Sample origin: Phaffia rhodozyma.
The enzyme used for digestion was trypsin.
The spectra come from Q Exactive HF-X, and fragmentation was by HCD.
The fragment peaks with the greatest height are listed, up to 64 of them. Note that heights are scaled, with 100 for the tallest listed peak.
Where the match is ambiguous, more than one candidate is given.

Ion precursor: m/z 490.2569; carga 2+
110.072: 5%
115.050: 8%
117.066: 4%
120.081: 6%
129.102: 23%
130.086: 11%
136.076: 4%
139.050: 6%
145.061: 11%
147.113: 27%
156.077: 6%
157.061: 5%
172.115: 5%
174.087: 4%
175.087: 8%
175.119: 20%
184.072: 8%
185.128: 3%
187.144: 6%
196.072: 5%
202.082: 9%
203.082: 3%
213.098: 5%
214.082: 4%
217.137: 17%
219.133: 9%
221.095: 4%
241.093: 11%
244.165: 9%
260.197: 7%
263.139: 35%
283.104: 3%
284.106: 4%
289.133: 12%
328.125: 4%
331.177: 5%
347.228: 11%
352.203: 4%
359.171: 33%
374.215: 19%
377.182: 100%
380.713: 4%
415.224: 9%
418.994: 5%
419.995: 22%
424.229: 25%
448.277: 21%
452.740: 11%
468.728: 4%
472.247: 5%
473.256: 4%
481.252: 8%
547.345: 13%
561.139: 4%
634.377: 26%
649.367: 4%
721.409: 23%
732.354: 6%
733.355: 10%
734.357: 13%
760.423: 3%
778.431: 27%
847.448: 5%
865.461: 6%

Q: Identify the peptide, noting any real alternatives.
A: GGSGSSVTSLK
Assignment confidence: 99%

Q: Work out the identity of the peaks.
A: [(115.050, "b2+"), (129.102, "y1-H2O+"), (130.086, "y1-NH3+"), (147.113, "y1+"), (174.087, "a3+"), (184.072, "b3-H2O+"), (202.082, "b3+"), (241.093, "b4-H2O+"), (260.197, "y2+"), (328.125, "b5-H2O+"), (347.228, "y3+"), (352.203, "y7-H2O++"), (380.713, "y8-H2O++"), (424.229, "y9-H2O++"), (448.277, "y4+"), (452.740, "y10-H2O++"), (481.252, "parent-H2O++"), (547.345, "y5+"), (634.377, "y6+"), (721.409, "y7+"), (760.423, "y8-H2O+"), (778.431, "y8+"), (847.448, "y9-H2O+"), (865.461, "y9+")]

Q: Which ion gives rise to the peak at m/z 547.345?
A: At m/z 547.345: y5+, corresponding to the last 5 residues (VTSLK), charge 1+.

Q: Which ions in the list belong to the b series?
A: b2 and b3.

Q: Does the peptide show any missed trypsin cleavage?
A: Missed sites: 0.